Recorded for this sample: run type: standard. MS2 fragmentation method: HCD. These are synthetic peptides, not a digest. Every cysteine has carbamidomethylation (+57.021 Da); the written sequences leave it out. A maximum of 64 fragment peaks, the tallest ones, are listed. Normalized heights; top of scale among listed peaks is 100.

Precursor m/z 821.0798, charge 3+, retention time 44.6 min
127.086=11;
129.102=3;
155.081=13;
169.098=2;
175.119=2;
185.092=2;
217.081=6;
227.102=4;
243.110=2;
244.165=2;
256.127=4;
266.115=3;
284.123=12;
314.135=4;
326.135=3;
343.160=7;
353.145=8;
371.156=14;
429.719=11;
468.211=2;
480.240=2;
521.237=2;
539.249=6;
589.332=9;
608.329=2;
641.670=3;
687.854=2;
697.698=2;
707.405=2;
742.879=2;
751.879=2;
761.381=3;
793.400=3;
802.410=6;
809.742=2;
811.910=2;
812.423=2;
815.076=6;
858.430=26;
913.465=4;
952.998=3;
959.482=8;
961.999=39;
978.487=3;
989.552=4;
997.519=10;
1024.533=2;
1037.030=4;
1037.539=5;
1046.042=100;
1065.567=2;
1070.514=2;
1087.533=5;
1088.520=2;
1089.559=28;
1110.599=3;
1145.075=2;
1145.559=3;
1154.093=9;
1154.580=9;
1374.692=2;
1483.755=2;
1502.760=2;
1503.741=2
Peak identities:
| m/z | ion |
|---|---|
| 175.12 | y1 |
| 589.33 | y5 |
| 761.38 | y7 |
| 858.43 | y8 |
| 429.72 | y8²⁺ |
| 959.48 | y9 |
| 480.24 | y9²⁺ |
| 1087.53 | y10 |
| 1483.76 | y13 |
| 913.47 | y15²⁺ |
| 962.00 | y16²⁺ |
| 997.52 | y17²⁺ |
| 1046.04 | y18²⁺ |
| 1089.56 | y19²⁺ |
| 1154.09 | y20²⁺ |
| 155.08 | b2 |
| 284.12 | b3 |
| 371.16 | b4 |
| 468.21 | b5 |
| 539.25 | b6 |
| 978.49 | b9 |
| 1374.69 | b12 |
| 687.85 | b12²⁺ |
| 1502.76 | b13 |
| 751.88 | b13²⁺ |
| 802.41 | b14²⁺ |
| 1070.51 | y10-NH3 |
| 811.91 | y14-NH3²⁺ |
| 953.00 | y16-H2O²⁺ |
| 1037.03 | y18-H2O²⁺ |
| 1037.54 | y18-NH3²⁺ |
| 1145.08 | y20-H2O²⁺ |
| 1145.56 | y20-NH3²⁺ |
| 266.12 | b3-H2O |
| 353.15 | b4-H2O |
| 521.24 | b6-H2O |
| 742.88 | b13-H2O²⁺ |
| 793.40 | b14-H2O²⁺ |
| 127.09 | a2 |
| 256.13 | a3 |
| 343.16 | a4 |
| 815.08 | prec-H2O³⁺ |
| 169.10 | int. PA |
| 185.09 | int. SP |
| 217.08 | int. ES |
| 227.10 | int. PE |
| 314.14 | int. PES |
| 608.33 | int. PAPWR |
Likeliest peptide: GPESPAPWRPWIQTPGDAELTR
Estimated probability: 0.99
Chemical formula: C111H165N31O33 | Calculated mass: 2460.2186 Da | Share of listed intensity explained: 90% | Precursor neutral mass: 2460.218 Da